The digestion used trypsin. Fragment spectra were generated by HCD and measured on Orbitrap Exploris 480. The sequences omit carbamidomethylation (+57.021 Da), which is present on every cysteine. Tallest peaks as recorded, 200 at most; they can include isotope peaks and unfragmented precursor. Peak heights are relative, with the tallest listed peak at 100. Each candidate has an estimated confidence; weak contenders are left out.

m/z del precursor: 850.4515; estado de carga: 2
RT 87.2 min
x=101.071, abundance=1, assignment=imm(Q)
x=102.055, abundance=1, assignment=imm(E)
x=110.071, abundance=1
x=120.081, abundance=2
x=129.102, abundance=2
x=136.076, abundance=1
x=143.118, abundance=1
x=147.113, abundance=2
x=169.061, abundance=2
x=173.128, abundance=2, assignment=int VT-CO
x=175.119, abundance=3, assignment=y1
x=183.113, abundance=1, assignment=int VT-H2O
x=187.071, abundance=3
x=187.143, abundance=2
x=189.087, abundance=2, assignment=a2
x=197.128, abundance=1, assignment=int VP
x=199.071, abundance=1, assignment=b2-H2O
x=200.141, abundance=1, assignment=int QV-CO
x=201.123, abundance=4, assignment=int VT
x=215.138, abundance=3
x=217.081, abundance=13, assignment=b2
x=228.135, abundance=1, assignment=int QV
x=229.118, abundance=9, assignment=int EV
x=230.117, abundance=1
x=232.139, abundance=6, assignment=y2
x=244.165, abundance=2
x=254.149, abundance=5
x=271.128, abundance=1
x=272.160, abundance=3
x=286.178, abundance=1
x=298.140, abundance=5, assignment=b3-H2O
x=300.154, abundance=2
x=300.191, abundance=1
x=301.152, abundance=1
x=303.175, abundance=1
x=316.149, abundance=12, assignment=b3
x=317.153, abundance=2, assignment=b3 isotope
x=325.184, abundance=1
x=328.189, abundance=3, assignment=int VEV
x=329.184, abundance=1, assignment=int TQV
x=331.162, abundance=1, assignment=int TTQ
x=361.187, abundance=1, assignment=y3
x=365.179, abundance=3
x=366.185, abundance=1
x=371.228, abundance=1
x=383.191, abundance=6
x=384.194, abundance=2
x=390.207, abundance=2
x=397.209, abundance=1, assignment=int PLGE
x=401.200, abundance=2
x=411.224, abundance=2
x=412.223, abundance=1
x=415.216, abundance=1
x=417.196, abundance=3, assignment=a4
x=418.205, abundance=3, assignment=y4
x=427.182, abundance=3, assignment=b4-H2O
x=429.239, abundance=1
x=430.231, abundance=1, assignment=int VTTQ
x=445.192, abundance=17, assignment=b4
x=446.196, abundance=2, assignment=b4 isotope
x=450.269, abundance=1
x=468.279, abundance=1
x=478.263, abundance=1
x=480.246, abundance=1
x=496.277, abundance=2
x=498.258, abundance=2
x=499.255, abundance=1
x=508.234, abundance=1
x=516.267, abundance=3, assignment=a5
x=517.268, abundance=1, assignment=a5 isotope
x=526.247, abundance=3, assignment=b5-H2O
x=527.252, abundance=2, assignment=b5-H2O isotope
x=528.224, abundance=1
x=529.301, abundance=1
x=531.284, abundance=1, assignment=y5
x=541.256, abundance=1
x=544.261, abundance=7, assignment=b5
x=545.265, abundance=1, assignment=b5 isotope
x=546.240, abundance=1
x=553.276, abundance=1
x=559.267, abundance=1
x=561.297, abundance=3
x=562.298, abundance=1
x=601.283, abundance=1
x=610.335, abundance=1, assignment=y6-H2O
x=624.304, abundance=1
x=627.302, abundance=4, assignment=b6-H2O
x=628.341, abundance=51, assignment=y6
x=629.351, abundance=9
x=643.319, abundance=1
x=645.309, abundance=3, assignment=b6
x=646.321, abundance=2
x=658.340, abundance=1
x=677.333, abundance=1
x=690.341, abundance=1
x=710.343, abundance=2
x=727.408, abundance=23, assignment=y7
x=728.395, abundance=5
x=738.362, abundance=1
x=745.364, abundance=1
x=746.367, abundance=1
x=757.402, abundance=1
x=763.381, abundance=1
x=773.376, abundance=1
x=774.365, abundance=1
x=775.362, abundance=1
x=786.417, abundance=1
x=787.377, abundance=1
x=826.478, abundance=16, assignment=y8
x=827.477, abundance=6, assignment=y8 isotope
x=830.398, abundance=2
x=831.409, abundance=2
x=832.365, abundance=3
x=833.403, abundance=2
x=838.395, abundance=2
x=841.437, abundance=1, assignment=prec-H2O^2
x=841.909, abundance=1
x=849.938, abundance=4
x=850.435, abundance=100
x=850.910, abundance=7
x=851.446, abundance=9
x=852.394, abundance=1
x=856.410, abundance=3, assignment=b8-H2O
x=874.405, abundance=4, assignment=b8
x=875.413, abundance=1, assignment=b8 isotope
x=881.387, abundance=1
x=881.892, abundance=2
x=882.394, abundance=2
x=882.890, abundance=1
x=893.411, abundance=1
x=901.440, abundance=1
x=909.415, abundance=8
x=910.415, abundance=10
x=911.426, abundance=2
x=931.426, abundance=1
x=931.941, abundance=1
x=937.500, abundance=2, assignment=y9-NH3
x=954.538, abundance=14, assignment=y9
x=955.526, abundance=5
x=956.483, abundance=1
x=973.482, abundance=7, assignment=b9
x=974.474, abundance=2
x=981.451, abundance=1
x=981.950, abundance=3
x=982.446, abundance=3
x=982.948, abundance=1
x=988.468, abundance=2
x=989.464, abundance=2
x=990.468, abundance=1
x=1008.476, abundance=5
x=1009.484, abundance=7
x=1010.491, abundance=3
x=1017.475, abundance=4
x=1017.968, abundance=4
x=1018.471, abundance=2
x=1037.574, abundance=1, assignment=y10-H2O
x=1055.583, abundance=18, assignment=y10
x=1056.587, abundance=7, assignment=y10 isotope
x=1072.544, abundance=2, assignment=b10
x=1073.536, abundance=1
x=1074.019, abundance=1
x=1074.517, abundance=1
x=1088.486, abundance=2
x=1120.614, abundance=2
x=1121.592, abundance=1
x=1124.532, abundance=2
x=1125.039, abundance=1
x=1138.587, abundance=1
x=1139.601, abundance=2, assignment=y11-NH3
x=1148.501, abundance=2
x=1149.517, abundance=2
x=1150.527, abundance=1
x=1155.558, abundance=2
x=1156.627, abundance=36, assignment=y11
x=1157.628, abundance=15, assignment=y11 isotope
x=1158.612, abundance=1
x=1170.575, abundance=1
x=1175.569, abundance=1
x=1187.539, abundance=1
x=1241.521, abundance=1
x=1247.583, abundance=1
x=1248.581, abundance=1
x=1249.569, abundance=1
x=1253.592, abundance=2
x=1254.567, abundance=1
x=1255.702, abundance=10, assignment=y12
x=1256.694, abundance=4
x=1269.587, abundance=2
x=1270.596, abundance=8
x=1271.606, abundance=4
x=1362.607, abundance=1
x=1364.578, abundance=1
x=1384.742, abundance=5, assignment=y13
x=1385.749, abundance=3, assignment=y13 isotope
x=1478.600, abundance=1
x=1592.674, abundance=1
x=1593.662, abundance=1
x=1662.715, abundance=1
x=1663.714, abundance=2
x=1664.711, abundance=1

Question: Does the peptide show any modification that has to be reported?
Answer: No, nothing to report.

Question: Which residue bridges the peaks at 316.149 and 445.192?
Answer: They sit 129.043 apart, and that matches glutamate (E) (residue mass 129.043).

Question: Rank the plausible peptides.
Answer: SEVEVTTQVVPLGEGR [confident, 99%]
Likely co-fragmented peptide: EGITIATVVANDDVCSAGPDEREK (3+, m/z 849.41): y1 147.113, b2 187.071, b3 300.154, b4 401.200, y4 561.297, y6 773.376, y7 830.398, y8 901.440, y9 988.468, y10 1148.501